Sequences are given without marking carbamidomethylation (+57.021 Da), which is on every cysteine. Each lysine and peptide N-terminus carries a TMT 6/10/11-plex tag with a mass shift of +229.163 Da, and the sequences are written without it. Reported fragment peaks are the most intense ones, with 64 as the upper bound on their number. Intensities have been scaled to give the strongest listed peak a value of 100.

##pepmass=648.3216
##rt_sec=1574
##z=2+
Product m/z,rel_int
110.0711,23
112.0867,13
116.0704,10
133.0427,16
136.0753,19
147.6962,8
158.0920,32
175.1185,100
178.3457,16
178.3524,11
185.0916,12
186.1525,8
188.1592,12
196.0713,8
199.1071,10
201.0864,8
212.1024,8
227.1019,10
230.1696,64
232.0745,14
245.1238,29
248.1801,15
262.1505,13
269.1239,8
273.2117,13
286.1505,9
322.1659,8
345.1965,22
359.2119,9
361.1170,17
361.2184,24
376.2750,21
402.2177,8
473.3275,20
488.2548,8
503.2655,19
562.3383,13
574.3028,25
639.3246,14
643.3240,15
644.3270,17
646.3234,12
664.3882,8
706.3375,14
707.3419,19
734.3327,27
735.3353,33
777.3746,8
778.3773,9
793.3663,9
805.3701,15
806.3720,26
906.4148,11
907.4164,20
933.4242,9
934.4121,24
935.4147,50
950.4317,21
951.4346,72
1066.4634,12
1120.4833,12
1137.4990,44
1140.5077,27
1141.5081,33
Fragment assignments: 175.1185 (y(1)); 262.1505 (y(2)); 361.2184 (y(3)); 950.4317 (y(9)); 345.1965 (b(1)); 402.2177 (b(2)); 503.2655 (b(3)); 574.3028 (b(4)); 734.3327 (b(5)); 805.3701 (b(6)); 934.4121 (b(7)); 158.0920 (y(1)-NH3); 245.1238 (y(2)-NH3); 706.3375 (a(5)); 777.3746 (a(6)); 906.4148 (a(7)); 361.1170 (int(CAE)); 112.0867 (imm. R-NH3); 133.0427 (imm. C(cam)); 230.1696 (intact tag); 707.3419 (a(5) 13C); 735.3353 (b(5) 13C); 778.3773 (a(6) 13C); 806.3720 (b(6) 13C); 907.4164 (a(7) 13C); 935.4147 (b(7) 13C); 951.4346 (y(9) 13C)
First choice: DGTACAEVSR with an M+1 precursor
Chance of being right: 90%
Next best: EETGPSYQR, 5%
More than one sequence is compatible with the scan.
PTMs: only the fixed ones
Calculated monoisotopic mass: 1293.6186 Da
Residues whose order the peaks leave open: none

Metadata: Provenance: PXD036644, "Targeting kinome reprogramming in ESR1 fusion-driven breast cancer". Species listed for the study: Homo sapiens and Mus musculus. Experimental condition: material: patient-derived xenograft tumor; clinical group: ER-positive breast cancer; fraction: 04. The proteins underwent trypsin digestion. Mass spectrometer LTQ Orbitrap, fragmentation HCD.